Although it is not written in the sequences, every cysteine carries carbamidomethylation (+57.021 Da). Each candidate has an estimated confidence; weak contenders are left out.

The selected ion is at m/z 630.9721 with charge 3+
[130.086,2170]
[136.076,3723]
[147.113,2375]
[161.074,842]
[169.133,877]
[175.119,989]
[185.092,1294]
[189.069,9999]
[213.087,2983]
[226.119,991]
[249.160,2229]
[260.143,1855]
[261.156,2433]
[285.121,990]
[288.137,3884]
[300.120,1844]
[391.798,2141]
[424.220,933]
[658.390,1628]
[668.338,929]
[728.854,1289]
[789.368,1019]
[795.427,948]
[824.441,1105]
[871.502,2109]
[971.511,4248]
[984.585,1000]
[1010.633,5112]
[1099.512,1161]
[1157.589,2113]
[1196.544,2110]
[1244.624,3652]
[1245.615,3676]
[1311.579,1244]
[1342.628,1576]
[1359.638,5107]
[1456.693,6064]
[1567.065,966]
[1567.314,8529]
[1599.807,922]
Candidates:
* MGVFPDSWFRPFYNK (99%)
PTMs: none
Elemental formula: C92H123N21O21S
Precursor error: +1.1 ppm
Explained intensity: 62%
Cleavages seen: 12 of 14
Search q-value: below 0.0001
From protein: ATP synthase subunit b (G4VJX8)
Protein's organism: Schistosoma mansoni
Precursor neutral mass: 1889.894 Da
Peaks accounted for: y1-NH3 130.086, imm Y 136.076, y1 147.113, a2 161.074, int(PD-CO) 185.092, b2 189.069, int(PD) 213.087, a3 260.143, y2 261.156, b3 288.137, int(PDS) 300.120, y3 424.220, y5 668.338, y11²⁺ 728.854, int(PDSWFR) 789.368, y6 824.441, y7 971.511, y8 1157.589, y9 1244.624, y10-NH3 1342.628, y10 1359.638, y11 1456.693

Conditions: In terms of species, the sample is from Schistosoma mansoni. Recorded for this sample: material: esophageal fragment; time: adult, 45 days after mouse infection. Protein digestion was performed with trypsin.